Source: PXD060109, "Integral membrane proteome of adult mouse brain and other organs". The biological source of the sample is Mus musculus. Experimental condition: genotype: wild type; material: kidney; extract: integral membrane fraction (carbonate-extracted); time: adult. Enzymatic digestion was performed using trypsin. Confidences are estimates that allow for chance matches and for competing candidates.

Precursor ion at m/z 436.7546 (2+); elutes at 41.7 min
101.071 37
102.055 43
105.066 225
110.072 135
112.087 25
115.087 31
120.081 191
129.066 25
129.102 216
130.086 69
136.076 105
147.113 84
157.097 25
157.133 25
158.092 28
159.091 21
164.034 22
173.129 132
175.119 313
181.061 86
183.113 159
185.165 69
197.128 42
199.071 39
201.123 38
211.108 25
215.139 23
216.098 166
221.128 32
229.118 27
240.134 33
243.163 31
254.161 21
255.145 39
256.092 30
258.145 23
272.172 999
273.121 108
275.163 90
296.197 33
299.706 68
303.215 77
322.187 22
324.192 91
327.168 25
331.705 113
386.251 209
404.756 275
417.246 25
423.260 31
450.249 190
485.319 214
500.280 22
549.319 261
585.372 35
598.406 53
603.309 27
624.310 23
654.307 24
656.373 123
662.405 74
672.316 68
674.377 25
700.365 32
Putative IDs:
1. [Gln->pyro-Glu]-QVIVM[Oxidation]KR [confident, 99%]
Molecular formula: C38H69N11O10S
Protein match: NAD(P) transhydrogenase, mitochondrial (Nnt, Q61941)
Position in protein: 1037-1043
Species: Mus musculus
Fragment annotation:
175.119	y1
404.756	precursor-CH4SO 2+
549.319	y4
485.319	y4-CH4SO
386.251	y3-CH4SO
450.249	y3
183.113	a2
331.705	y5 2+
324.192	b3
275.163	y4 2+
303.215	y2
662.405	y5
299.706	y5-CH4SO 2+
598.406	y5-CH4SO
101.071	immonium Q
296.197	a3
423.260	b4
243.163	y4-CH4SO 2+
158.092	y1-NH3
112.087	immonium R-NH3
211.108	b2